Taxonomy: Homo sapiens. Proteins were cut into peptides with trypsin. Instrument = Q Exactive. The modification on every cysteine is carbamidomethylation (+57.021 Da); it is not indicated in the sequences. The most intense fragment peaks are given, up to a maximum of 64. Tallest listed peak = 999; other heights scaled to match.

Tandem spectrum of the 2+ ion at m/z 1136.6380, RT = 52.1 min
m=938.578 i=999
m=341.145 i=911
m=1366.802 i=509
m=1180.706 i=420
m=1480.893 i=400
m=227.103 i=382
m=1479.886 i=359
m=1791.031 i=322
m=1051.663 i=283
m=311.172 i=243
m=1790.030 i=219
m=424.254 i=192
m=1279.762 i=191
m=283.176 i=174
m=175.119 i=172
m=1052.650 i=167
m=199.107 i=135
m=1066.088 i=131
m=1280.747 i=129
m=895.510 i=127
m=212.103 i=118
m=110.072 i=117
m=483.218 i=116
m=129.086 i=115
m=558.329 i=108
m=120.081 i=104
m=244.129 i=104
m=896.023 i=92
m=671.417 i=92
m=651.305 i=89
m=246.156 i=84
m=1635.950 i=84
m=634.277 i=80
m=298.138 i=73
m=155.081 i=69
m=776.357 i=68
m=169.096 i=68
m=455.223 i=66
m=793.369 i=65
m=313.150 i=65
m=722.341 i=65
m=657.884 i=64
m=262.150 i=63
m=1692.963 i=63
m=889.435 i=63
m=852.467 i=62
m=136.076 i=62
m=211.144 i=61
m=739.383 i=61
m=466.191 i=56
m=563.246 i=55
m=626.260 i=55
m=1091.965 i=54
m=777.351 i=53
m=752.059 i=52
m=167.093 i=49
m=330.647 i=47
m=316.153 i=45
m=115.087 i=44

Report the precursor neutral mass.
Computed: 2271.261 Da. Method: (m/z − 1.00728) × 2.

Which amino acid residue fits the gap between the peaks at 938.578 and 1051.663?
Subtraction gives 113.085, which matches the residue mass of leucine or isoleucine (L/I) (113.084).

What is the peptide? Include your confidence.
AAPENPGGVLSVELPGLLAQLAR
Probability correct: 0.99
Other possibilities: none close

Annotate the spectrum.
115.087 = a2+; 155.081 = int PG; 169.096 = int AP; 175.119 = y1+; 199.107 = int PE-CO; 211.144 = int LP; 212.103 = int NP; 227.103 = int PE; 246.156 = y2+; 298.138 = int APE; 311.172 = int PGGV; 341.145 = int PEN; 424.254 = int PGGVL; 455.223 = a5+; 466.191 = b5-NH3+; 483.218 = b5+; 558.329 = y5+; 563.246 = b6-NH3+; 671.417 = y6+; 776.357 = b9-NH3+; 793.369 = b9+; 889.435 = b10-NH3+; 938.578 = y9+; 1051.663 = y10+; 1180.706 = y11+; 1279.762 = y12+; 1366.802 = y13+; 1479.886 = y14+; 1480.893 = y14+ M+1; 1635.950 = y16+; 1790.030 = y18+; 1791.031 = y18+ M+1